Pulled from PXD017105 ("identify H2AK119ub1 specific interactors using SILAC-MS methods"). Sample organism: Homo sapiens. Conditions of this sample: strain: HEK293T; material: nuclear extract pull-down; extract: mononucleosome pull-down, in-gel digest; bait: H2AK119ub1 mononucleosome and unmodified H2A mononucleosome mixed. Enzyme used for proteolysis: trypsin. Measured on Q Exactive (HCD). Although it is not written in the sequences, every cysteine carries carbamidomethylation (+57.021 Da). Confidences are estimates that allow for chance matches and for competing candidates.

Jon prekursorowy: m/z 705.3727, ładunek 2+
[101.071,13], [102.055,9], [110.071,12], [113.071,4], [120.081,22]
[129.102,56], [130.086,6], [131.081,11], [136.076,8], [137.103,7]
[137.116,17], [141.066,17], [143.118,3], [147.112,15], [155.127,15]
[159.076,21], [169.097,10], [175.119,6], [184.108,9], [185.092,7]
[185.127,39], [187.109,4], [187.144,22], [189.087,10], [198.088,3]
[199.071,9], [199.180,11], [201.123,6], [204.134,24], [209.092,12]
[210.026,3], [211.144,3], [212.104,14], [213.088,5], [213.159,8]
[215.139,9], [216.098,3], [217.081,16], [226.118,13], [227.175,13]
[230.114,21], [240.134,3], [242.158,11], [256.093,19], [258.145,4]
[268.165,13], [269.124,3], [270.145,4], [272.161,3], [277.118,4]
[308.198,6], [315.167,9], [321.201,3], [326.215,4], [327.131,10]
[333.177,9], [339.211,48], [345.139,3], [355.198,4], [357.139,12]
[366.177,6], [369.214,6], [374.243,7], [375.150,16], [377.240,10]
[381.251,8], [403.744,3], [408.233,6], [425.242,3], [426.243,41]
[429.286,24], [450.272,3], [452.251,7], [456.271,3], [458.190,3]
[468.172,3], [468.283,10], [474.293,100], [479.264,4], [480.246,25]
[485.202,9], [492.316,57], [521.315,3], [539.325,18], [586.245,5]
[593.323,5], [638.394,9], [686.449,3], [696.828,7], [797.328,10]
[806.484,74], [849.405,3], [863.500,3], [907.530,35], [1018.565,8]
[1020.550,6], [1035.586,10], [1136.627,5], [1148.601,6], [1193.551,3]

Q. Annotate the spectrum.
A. y1 (155.127) | y2 (242.158) | y3 (339.211) | y4 (426.243) | y5 (539.325) | y6 (638.394) | y8 (806.484) | y8++ (403.744) | y9 (907.530) | y10 (1035.586) | y11 (1136.627) | b2 (159.076) | b4 (375.150) | y1-H2O (137.116) | y3-H2O (321.201) | y4-H2O (408.233) | y5-H2O (521.315) | y10-NH3 (1018.565) | b2-H2O (141.066) | b3-H2O (256.093) | b4-H2O (357.139) | b5-H2O (485.202) | b6-H2O (586.245) | a2 (131.081) | int PAV (268.165) | int TPA (270.145) | int DTQ-H2O (327.131) | int DTQ (345.139) | int TPAV (369.214) | int PAVL (381.251) | int PAVLS (468.283) | imm(Q) (101.071)

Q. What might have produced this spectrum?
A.
1. GTDTQTPAVLSPSK(+8) (very high)

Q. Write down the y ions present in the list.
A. y1, y2, y3, y4, y5, y6, y8, y9, y10 and y11.

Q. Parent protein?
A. 28S rRNA (cytosine(4447)-C(5))-methyltransferase (NOP2, P46087), residues 722 to 735.

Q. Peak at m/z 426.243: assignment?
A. Ion: y4. m/z: 426.243. Corresponds to the last 4 residues (SPSK), charge 1+.

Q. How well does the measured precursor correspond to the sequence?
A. A theoretical m/z of 705.3717 puts the error at +1.4 ppm.